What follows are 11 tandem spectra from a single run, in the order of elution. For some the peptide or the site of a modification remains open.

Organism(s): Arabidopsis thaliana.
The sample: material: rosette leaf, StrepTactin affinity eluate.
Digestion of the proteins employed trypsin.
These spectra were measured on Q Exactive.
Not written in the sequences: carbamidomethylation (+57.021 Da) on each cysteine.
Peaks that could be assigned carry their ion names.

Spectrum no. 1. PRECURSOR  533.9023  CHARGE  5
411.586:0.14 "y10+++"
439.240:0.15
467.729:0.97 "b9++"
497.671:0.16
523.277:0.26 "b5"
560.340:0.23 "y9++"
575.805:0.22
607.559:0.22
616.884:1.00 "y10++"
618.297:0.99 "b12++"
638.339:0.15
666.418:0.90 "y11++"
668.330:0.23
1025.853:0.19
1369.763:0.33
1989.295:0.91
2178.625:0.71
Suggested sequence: AGTRHPQEGPFGVVINRPLHKNIK
Posterior probability: 0.90
Modified residues: none; Precursor mass error: +1.0 ppm; Backbone bonds with an ion: 6 of 23; Residues whose order the peaks leave open: A1-H5, P6-G9, P10-G12, N16-K24

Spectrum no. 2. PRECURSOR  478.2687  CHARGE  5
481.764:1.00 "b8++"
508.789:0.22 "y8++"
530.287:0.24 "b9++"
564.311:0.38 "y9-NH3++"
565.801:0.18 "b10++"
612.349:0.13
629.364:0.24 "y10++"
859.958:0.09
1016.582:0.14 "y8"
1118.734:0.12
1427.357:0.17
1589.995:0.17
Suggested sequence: ALQHLRENPALQDEIEKKVR
Posterior probability: 0.60
Alternative assignments: something unlisted (0.40)

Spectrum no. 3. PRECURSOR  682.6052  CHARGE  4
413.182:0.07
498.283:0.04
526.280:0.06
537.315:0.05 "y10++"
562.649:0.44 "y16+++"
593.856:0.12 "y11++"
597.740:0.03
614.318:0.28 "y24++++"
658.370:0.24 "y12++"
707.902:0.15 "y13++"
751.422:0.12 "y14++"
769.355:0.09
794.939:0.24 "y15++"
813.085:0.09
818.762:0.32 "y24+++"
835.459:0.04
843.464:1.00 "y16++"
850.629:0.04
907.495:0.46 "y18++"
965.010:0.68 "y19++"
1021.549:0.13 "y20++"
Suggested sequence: SSVPSNNIDGAPSSVELSKNRVAVGSR
Posterior probability: 0.90
Modified residues: none; Precursor mass error: -1.1 ppm; Backbone bonds with an ion: 11 of 26; Residues whose order the peaks leave open: S1-V3, P4-N7, G10-A11, S18-R27

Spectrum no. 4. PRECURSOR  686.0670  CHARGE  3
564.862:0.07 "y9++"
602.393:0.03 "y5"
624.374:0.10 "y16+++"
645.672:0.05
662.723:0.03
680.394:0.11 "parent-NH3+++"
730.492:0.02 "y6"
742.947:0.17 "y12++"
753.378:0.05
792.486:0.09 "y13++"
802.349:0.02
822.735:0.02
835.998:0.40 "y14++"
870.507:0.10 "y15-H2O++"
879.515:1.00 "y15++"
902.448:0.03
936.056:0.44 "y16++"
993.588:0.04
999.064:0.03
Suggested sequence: ANLSSVQIDRELKVKISR
Posterior probability: 0.90
Modified residues: none; Precursor mass error: -0.4 ppm; Backbone bonds with an ion: 8 of 17; Residues whose order the peaks leave open: A1-N2, Q7-D9, R10-L12, V14-R18

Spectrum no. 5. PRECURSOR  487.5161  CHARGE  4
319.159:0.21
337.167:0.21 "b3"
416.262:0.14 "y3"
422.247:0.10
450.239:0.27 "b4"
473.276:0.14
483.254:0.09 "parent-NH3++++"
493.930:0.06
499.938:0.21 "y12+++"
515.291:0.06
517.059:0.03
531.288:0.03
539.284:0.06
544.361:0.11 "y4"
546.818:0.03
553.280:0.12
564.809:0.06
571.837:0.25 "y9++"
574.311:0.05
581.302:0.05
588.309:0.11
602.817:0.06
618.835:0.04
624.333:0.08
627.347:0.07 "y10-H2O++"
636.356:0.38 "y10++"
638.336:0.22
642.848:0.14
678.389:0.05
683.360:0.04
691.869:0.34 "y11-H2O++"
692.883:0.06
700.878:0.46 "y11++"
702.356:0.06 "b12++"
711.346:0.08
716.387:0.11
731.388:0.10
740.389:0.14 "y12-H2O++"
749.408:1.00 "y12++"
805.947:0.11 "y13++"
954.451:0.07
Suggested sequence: HAQLPEEARELEKQLR
Posterior probability: 0.90
Modified residues: none; Precursor mass error: +1.0 ppm; Backbone bonds with an ion: 7 of 15; Residues whose order the peaks leave open: H1-Q3, A8-E12, Q14-R16

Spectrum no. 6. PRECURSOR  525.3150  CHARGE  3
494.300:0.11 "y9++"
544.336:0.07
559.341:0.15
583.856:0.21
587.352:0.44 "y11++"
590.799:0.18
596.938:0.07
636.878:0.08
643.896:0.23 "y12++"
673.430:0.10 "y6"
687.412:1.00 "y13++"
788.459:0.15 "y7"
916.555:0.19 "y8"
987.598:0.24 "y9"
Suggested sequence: SISLSVAKDISKVAR
Posterior probability: 0.99
Modified residues: none; Precursor mass error: +2.1 ppm; Backbone bonds with an ion: 7 of 14; Residues whose order the peaks leave open: S1-I2, S5-V6, I10-R15

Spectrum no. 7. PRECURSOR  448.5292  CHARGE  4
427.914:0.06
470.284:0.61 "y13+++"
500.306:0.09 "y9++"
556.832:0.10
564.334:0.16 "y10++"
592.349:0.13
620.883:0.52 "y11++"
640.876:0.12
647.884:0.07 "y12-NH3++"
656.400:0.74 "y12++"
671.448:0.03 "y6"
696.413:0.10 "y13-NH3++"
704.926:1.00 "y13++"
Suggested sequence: AVLVPALQGRDIIARAK
Posterior probability: 0.90
Modified residues: none; Precursor mass error: -0.7 ppm; Backbone bonds with an ion: 6 of 16; Residues whose order the peaks leave open: A1-V4, G9-D11, I12-K17

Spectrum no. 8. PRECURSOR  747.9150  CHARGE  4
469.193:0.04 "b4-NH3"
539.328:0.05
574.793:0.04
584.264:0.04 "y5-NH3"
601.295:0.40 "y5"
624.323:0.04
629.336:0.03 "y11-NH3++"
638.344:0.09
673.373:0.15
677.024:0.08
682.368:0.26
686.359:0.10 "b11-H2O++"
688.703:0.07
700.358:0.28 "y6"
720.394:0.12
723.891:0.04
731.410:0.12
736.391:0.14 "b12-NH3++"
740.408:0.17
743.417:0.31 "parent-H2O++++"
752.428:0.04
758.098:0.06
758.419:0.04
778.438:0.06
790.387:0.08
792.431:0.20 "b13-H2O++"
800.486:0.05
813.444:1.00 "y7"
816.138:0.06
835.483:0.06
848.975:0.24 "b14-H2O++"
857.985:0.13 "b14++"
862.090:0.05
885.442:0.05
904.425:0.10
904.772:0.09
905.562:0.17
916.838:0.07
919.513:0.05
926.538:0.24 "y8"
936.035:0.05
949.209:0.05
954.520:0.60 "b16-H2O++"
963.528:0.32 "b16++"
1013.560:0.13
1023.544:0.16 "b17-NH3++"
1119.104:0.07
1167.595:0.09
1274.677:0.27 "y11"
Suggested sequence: QLEDLQIQRQHVIIPNHILVPEAER
Posterior probability: 0.90
Modified residues: none; Precursor mass error: +0.1 ppm; Backbone bonds with an ion: 6 of 24; Residues whose order the peaks leave open: Q1-I14, P15-N16, P21-R25

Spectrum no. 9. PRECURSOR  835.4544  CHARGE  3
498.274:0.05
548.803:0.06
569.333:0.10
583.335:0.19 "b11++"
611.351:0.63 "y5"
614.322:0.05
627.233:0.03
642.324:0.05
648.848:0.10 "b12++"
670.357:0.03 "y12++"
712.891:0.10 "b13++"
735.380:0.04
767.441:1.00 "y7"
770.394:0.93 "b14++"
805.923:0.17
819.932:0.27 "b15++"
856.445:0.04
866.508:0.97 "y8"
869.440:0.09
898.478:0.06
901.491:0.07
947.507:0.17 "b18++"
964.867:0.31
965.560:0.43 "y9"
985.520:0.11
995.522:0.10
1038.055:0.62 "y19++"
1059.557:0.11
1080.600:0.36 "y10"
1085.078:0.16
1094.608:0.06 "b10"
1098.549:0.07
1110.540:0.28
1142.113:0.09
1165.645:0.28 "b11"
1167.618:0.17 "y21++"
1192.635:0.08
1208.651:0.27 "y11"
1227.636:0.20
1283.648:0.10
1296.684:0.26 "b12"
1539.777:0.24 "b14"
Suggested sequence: GIMKPRPVSQAMQDVVGVPEIPR
Posterior probability: 0.90
Modified residues: none; Precursor mass error: +0.4 ppm; Backbone bonds with an ion: 10 of 22; Residues whose order the peaks leave open: G1-I2, M3-K4, P5-Q10, G17-V18, P19-R23

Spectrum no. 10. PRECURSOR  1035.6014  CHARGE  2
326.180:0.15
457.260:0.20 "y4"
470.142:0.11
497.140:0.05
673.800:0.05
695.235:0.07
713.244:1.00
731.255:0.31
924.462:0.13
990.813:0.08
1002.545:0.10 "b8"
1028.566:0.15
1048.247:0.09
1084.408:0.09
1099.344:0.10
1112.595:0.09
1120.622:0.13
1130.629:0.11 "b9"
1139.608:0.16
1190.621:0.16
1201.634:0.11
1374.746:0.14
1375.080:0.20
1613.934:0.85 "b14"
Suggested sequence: ELRQLNFTKIVSLAPEVL
Posterior probability: 0.60
Alternative assignments: something unlisted (0.40)

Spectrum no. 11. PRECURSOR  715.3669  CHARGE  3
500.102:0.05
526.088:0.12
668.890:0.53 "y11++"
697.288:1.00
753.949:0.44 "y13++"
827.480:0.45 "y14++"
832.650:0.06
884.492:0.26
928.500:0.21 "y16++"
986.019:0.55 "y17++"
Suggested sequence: [+42.0106]-MDSDFGIPRELSPLQQLR
Posterior probability: 0.90
Modified residues: acetylation on the N-terminus; Precursor mass error: +2.6 ppm; Backbone bonds with an ion: 5 of 17; Residues whose order the peaks leave open: S3-D4, G6-I7, P8-R18